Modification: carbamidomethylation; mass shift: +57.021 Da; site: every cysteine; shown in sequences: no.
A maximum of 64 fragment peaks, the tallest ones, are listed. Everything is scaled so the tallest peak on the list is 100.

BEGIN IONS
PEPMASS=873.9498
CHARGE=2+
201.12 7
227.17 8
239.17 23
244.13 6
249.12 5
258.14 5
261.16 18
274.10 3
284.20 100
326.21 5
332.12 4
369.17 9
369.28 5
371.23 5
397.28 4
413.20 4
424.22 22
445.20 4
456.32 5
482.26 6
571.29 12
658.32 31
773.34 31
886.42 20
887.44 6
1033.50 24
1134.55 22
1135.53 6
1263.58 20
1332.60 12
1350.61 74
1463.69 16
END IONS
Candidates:
1) GLLLSETFIDSFYNK 99%
Modified residues: none
Elemental formula: C82H123N17O25
Cleavages seen: 11 of 14
From protein: Phycobilisome rod-core linker polypeptide CpcG (cpcG, Q05238)
Protein positions: 83-97
Neutral mass: 1745.885 Da
Residues the ladder does not order: G1-L3, N14-K15
Explained peaks:
201.12,int(LS)
227.17,int(LL)
244.13,y2-17
249.12,int(TF)
261.16,y2
284.20,b3
369.28,a4
397.28,b4
424.22,y3
571.29,y4
658.32,y5
773.34,y6
886.42,y7
1033.50,y8
1134.55,y9
1263.58,y10
1332.60,y11-18
1350.61,y11
1463.69,y12

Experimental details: The study covers Synechococcus sp. and Picosynechococcus sp. PCC 7002. Conditions of this sample: strain: PCC 7002; material: cells; medium: A+ medium, 37 °C, continuous light; treatment: biotin-phenol 2.5 mM 30 min then H2O2 10 mM 1 min (APEX2 labelling); extract: streptavidin enrichment of biotinylated proteins, on-bead trypsin digest. The protease used was trypsin. For these measurements the instrument was Q Exactive HF-X. Processing: isotope clusters collapsed and converted to charge 1; other peaks left as measured.